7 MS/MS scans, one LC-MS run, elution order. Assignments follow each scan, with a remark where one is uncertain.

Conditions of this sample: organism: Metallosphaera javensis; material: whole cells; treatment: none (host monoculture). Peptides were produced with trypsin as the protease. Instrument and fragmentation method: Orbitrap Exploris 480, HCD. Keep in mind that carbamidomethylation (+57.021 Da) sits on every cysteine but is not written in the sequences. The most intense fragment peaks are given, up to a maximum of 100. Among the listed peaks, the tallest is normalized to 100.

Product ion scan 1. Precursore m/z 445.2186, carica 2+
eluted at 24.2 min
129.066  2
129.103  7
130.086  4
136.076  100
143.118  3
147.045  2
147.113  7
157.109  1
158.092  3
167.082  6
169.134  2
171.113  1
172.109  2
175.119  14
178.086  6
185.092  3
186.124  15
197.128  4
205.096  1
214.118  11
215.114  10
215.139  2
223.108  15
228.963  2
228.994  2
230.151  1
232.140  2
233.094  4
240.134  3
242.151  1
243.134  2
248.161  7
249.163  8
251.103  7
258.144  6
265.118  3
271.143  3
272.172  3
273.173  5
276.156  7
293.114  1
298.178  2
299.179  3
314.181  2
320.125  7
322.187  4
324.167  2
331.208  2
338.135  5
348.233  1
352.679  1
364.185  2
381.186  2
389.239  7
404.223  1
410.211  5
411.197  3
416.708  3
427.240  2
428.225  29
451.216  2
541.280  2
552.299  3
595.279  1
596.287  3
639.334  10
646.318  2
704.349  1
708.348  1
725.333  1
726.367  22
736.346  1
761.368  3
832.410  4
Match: YSSYLEK 99%
Molecular formula: C41H60N8O14
Share of listed intensity explained: 51%
Annotated peaks: 129.103 y1-H2O | 130.086 y1-NH3 | 136.076 imm Y | 147.113 y1 | 215.139 internal-LE-CO | 223.108 a2 | 233.094 b2-H2O | 243.134 internal-LE | 251.103 b2 | 258.144 y2-H2O | 276.156 y2 | 320.125 b3-H2O | 338.135 b3 | 364.185 internal-SYL | 389.239 y3 | 451.216 internal-SSYL | 552.299 y4 | 639.334 y5 | 726.367 y6

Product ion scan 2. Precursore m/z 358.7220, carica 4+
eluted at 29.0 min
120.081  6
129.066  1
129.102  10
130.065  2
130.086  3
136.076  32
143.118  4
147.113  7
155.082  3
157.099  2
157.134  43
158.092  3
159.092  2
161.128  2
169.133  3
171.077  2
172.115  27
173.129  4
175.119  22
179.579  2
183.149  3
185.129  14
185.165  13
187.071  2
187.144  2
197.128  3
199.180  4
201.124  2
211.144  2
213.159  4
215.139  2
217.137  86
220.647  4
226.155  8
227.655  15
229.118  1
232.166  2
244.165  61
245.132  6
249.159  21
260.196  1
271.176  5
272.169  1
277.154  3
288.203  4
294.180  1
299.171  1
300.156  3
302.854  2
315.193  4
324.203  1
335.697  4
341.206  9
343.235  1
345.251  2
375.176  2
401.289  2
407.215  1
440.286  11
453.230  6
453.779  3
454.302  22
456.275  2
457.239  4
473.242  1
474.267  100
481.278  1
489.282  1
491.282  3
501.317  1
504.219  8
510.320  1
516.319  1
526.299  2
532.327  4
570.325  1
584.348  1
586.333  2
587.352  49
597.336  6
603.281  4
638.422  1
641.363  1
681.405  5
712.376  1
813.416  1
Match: EAIVLPKPPSKPR 90%
Molecular formula: C66H114N18O17
Share of listed intensity explained: 7%
Annotated peaks: 158.092 y1-NH3 | 175.119 y1 | 272.169 y2 | 302.854 y8³⁺ | 341.206 y6²⁺ | 453.779 y8²⁺ | 501.317 y9-H2O²⁺ | 510.320 y9²⁺ | 584.348 y5 | 681.405 y6

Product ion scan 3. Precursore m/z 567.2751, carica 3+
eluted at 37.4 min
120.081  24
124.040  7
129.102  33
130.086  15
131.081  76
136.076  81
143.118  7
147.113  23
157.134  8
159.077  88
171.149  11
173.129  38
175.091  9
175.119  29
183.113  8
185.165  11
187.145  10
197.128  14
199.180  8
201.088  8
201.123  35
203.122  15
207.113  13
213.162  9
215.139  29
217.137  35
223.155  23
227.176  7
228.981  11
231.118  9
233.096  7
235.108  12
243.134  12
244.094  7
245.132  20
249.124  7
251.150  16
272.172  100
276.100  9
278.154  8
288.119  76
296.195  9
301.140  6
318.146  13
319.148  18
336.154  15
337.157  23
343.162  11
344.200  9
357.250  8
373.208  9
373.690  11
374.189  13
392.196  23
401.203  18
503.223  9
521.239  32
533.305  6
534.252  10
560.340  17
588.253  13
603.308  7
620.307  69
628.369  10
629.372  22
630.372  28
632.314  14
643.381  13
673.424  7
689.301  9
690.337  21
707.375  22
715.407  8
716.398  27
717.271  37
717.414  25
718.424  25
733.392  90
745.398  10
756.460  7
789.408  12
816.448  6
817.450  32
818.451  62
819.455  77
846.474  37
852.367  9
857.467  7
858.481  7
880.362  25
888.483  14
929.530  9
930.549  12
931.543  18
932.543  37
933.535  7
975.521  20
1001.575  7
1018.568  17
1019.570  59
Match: RGMENEYIM[Oxidation]AASLAK 90%
Molecular formula: C71H118N20O24S2
Share of listed intensity explained: 14%
Annotated peaks: 129.102 y1-H2O | 130.086 y1-NH3 | 136.076 imm Y | 147.113 y1 | 201.123 y2-NH3 | 560.340 y6 | 588.253 b5 | 643.381 y7-CH4SO | 707.375 y7 | 756.460 y8-CH4SO | 852.367 a7 | 880.362 b7

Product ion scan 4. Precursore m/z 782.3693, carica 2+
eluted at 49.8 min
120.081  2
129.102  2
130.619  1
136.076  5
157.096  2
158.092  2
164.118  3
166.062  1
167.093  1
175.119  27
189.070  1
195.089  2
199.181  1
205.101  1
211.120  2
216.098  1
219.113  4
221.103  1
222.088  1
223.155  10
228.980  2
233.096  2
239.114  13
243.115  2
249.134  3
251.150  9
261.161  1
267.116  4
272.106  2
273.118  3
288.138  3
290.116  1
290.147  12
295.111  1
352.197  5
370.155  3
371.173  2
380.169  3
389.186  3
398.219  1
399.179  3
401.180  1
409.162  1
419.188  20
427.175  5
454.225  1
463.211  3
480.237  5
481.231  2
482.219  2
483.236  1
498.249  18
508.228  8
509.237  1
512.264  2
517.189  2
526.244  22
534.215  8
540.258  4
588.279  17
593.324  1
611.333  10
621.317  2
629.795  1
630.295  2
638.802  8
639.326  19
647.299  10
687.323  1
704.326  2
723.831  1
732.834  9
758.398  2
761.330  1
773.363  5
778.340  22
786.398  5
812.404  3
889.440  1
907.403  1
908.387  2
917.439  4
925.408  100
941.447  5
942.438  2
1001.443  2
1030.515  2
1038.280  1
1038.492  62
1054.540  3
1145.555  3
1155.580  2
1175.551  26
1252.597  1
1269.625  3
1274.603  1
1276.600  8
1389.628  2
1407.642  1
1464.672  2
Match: VGMTHIFMIDEDR 99%
Molecular formula: C67H106N18O21S2
Share of listed intensity explained: 85%
Annotated peaks: 120.081 imm F | 129.102 a2 | 157.096 b2 | 158.092 y1-NH3 | 175.119 y1 | 189.070 internal-GM | 205.101 internal-MT-CO | 211.120 internal-TH-CO | 221.103 internal-TH-H2O | 223.155 internal-HI-CO | 233.096 internal-MT | 239.114 internal-TH | 251.150 internal-HI | 261.161 internal-IF | 272.106 internal-GMT-H2O | 273.118 y2-NH3 | 288.138 b3 | 290.116 internal-GMT | 290.147 y2 | 352.197 internal-THI | 370.155 internal-MTH | 371.173 b4-H2O | 389.186 b4 | 398.219 internal-HIF | 401.180 y3-H2O | 419.188 y3 | 427.175 internal-GMTH | 463.211 y7²⁺ | 483.236 internal-MTHI | 498.249 a5 | 517.189 y4-NH3 | 526.244 b5 | 534.215 y4 | 588.279 y9²⁺ | 611.333 a6 | 621.317 b6-H2O | 629.795 y10-H2O²⁺ | 630.295 y10-NH3²⁺ | 638.802 y10²⁺ | 639.326 b6 | 647.299 y5 | 704.326 y11²⁺ | 723.831 y12-H2O²⁺ | 732.834 y12²⁺ | 758.398 a7 | 773.363 p-H2O²⁺ | 778.340 y6 | 786.398 b7 | 889.440 a8 | 907.403 y7-H2O | 908.387 y7-NH3 | 917.439 b8 | 925.408 y7 | 1030.515 b9 | 1038.492 y8 | 1145.555 b10 | 1175.551 y9 | 1274.603 b11 | 1276.600 y10 | 1389.628 b12 | 1407.642 y11 | 1464.672 y12

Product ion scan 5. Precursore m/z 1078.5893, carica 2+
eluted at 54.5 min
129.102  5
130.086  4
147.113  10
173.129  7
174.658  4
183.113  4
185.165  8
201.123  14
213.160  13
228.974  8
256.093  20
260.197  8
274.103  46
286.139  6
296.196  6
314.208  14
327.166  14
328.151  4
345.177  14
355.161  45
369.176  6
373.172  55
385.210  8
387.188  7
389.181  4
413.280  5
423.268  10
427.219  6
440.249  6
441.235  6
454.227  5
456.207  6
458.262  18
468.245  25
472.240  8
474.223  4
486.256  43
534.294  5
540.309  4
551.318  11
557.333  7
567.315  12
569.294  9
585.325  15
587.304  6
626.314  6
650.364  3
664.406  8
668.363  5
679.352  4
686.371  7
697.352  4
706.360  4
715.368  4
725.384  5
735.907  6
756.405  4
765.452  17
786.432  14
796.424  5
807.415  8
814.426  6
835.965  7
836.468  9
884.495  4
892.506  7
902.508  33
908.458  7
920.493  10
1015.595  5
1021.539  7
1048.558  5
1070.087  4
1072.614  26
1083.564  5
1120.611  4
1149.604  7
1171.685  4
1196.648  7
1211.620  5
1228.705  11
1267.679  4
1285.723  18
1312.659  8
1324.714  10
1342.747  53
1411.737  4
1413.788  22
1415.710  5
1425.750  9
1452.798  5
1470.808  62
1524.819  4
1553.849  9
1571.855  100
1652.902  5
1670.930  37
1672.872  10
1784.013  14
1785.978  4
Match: GDTVLVTGAGGGVGIHTIQYLK 99%
Molecular formula: C96H158N26O30
Share of listed intensity explained: 76%
Annotated peaks: 129.102 y1-H2O | 130.086 y1-NH3 | 147.113 y1 | 173.129 internal-TV-CO | 183.113 internal-TV-H2O | 185.165 internal-VL-CO | 201.123 internal-TV | 213.160 internal-VL | 256.093 b3-H2O | 260.197 y2 | 274.103 b3 | 296.196 internal-TVL-H2O | 314.208 internal-TVL | 345.177 a4 | 355.161 b4-H2O | 373.172 b4 | 458.262 a5 | 468.245 b5-H2O | 486.256 b5 | 534.294 y4-NH3 | 551.318 y4 | 557.333 a6 | 567.315 b6-H2O | 585.325 b6 | 664.406 y5 | 668.363 b7-H2O | 686.371 b7 | 725.384 b8-H2O | 735.907 y15²⁺ | 765.452 y6 | 786.432 y16²⁺ | 796.424 b9-H2O | 814.426 b9 | 835.965 y17²⁺ | 836.468 y17²⁺ iso1 | 884.495 y7-H2O | 892.506 y18²⁺ | 902.508 y7 | 1015.595 y8 | 1072.614 y9 | 1171.685 y10 | 1228.705 y11 | 1285.723 y12 | 1342.747 y13 | 1413.788 y14 | 1452.798 y15-H2O | 1470.808 y15 | 1553.849 y16-H2O | 1571.855 y16 | 1652.902 y17-H2O | 1670.930 y17 | 1784.013 y18

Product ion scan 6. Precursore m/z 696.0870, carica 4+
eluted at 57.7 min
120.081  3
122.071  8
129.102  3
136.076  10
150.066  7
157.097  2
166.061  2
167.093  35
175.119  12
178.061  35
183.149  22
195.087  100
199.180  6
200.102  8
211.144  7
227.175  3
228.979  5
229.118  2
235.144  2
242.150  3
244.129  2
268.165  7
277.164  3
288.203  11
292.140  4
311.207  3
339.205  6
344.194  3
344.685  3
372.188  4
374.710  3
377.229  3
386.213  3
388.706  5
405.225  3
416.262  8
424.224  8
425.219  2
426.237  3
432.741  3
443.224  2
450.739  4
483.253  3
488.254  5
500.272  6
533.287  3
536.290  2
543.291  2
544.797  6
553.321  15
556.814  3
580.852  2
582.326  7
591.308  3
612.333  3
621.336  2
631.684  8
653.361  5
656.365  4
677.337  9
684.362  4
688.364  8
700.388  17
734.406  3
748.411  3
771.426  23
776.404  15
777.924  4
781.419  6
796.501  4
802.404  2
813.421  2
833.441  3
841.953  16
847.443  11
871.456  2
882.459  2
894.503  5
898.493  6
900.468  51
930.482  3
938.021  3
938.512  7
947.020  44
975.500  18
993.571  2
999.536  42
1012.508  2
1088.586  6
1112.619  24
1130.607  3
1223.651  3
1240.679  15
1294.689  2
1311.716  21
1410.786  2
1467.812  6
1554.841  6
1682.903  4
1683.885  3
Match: SPDEKLIEEAAEKAM[Oxidation]SYANPTSDIR 60%
Annotated peaks: 136.076 imm Y | 157.097 a2 | 175.119 y1 | 288.203 y2 | 344.685 y6²⁺ | 591.308 y5 | 688.364 y6 | 802.404 y7

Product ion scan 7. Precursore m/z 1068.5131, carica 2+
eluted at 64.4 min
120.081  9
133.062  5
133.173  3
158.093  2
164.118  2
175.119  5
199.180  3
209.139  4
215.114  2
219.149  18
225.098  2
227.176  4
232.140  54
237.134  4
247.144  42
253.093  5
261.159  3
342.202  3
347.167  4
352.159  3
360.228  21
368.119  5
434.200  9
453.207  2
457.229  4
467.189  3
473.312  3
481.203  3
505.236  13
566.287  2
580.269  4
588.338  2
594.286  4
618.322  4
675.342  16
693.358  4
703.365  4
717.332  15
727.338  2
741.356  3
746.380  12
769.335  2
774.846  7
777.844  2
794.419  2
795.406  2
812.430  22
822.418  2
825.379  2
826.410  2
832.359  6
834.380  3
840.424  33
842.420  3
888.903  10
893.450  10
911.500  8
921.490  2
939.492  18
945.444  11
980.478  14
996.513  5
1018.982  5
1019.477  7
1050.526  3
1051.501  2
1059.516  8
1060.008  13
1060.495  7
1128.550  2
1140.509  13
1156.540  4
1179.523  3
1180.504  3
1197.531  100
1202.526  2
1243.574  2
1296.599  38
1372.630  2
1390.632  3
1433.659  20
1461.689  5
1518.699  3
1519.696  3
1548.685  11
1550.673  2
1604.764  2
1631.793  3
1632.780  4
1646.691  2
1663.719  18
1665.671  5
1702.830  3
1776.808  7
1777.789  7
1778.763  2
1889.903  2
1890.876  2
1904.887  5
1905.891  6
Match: VFLLDDHVGCSFAGLASDGR 80%; VFLIDDHVGCSFAGLASDGR 20%
Annotated peaks, assuming the first: 120.081 imm F | 158.093 y1-NH3 | 175.119 y1 | 199.180 internal-LL-CO | 209.139 internal-HV-CO | 215.114 y2-NH3 | 219.149 a2 | 225.098 internal-DH-CO | 227.176 internal-LL | 232.140 y2 | 237.134 internal-HV | 247.144 b2 | 253.093 internal-DH | 261.159 internal-FL | 342.202 internal-LLD | 347.167 y3 | 352.159 internal-DHV | 360.228 b3 | 368.119 internal-DDH | 434.200 y4 | 457.229 internal-LLDD | 467.189 internal-DDHV | 473.312 b4 | 481.203 internal-LDDH | 505.236 y5 | 588.338 b5 | 618.322 y6 | 675.342 y7 | 703.365 b6 | 717.332 y14²⁺ | 746.380 y8 | 774.846 y15²⁺ | 812.430 a7 | 822.418 b7-H2O | 832.359 y16²⁺ | 840.424 b7 | 888.903 y17²⁺ | 893.450 y9 | 911.500 a8 | 921.490 b8-H2O | 939.492 b8 | 945.444 y18²⁺ | 980.478 y10 | 996.513 b9 | 1018.982 y19²⁺ | 1019.477 y19²⁺ iso1 | 1059.516 p-H2O²⁺ | 1060.008 p-NH3²⁺ | 1128.550 a10 | 1140.509 y11 | 1156.540 b10 | 1179.523 y12-H2O | 1180.504 y12-NH3 | 1197.531 y12 | 1243.574 b11 | 1296.599 y13 | 1372.630 b12-H2O | 1433.659 y14 | 1461.689 b13 | 1518.699 b14 | 1519.696 b14 iso1 | 1548.685 y15 | 1631.793 b15 | 1646.691 y16-NH3 | 1663.719 y16 | 1702.830 b16 | 1776.808 y17 | 1904.887 b18 | 1905.891 b18 iso1